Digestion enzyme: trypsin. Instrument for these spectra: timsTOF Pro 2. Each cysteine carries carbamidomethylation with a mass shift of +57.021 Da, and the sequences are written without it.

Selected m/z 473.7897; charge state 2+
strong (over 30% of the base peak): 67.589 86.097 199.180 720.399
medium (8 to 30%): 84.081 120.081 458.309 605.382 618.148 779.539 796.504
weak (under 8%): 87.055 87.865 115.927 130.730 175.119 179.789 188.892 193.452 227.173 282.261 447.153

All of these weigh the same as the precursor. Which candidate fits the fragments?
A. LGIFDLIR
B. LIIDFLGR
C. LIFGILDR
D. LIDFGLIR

LIDFGLIR, listed as D.

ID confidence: almost certain, 98%
Fragment assignments:
m/z 175.12: y1+ +R
m/z 458.31: y4+ +GLI
m/z 605.38: y5+ +F
m/z 720.40: y6+ +D
m/z 227.17: b2+ +LI
m/z 199.18: a2+
m/z 86.10: Imm-L/I
m/z 120.08: Imm-F